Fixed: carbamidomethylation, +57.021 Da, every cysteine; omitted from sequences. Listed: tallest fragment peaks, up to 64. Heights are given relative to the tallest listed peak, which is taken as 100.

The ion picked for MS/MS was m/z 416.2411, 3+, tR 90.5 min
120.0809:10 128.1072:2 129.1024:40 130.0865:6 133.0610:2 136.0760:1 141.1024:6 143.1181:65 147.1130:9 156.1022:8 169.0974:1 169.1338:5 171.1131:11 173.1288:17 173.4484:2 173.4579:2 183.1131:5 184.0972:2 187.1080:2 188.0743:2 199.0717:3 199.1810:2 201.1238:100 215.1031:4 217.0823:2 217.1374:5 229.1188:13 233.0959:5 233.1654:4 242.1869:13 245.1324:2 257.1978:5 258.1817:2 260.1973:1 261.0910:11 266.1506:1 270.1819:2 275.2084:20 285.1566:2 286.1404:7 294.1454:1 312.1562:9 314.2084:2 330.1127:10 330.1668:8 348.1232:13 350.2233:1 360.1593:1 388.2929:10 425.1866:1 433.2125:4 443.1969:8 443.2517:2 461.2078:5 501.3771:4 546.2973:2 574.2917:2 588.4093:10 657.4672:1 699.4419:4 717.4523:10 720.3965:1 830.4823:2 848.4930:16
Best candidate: AVDIMESLLKK
Probability correct: 0.99
Competing matches: -
PTMs: none | Monoisotopic mass: 1245.7003 Da | Error: +1.0 ppm | Protein's organism: Fusobacterium nucleatum | Residues the ladder does not order: A1-V2
Assignments: a2 at 143.12 | y1-H2O at 129.10 | y2 at 275.21 | y7 at 848.49 | int(MES) at 348.12 | b2 at 171.11 | int(MES-H2O) at 330.11 | y5 at 588.41 | y3 at 388.29 | y6 at 717.45 | y1 at 147.11 | int(ESL-H2O) at 312.16 | int(ESL) at 330.17 | b3 at 286.14 | y1-NH3 at 130.09 | y2-H2O at 257.20 | int(IMES) at 461.21 | y4 at 501.38 | y6-H2O at 699.44 | y2-NH3 at 258.18 | int(ESLL) at 443.25 | int(SLL) at 314.21 | y7-H2O at 830.48 | int(DIM) at 360.16 | y6-H2O++ at 350.22

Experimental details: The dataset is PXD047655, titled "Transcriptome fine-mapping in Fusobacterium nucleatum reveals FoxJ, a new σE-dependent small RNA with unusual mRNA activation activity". The sample was obtained from Fusobacterium nucleatum subsp. nucleatum ATCC 23726. Conditions of this sample: strain: ATCC 23726; material: cells; genome: NZ_CP028109.1. Digestion protease: trypsin. For these measurements the instrument was Orbitrap Fusion and fragmentation was done by HCD.